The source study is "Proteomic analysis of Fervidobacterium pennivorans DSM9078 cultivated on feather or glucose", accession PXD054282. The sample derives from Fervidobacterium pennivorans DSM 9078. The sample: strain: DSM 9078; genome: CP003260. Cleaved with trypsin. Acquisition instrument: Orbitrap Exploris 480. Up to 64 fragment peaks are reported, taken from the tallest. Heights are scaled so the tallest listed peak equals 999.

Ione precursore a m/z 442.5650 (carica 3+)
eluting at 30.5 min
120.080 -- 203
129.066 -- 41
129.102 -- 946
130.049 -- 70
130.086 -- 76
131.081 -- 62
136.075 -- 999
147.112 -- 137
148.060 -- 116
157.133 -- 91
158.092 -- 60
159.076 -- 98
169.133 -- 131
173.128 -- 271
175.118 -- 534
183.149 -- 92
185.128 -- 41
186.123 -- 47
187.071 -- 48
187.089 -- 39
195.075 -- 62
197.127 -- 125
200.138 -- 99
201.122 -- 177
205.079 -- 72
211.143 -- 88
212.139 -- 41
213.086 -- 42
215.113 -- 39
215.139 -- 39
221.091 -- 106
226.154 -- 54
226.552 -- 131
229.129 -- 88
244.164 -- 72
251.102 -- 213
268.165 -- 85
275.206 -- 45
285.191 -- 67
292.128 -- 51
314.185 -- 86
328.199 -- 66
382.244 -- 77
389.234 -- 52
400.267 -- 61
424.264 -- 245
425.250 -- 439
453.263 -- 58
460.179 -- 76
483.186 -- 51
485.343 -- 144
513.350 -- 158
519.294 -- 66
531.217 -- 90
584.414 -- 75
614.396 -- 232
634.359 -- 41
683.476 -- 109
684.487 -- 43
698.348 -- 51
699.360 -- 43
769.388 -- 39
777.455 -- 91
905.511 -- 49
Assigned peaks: 147.112 = y1 +K | 244.164 = y2 +P | 400.267 = y3 +R | 513.350 = y4 +L | 614.396 = y5 +T | 777.455 = y6 +Y | 389.234 = y6 2+ | 905.511 = y8 +GA | 453.263 = y8 2+ | 129.102 = y1-H2O | 130.086 = y1-NH3 | 226.154 = y2-H2O | 460.179 = b4-H2O | 531.217 = b5-H2O | 292.128 = internal YGA | 136.075 = imm. Y
Proposed peptides:
- QEYGAYTLRPK	confident
Mods: none
Monoisotopic mass: 1324.6776 Da
Precursor error: -3.3 ppm
Matched intensity: 39%
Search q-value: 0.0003
Organism: Fervidobacterium pennivorans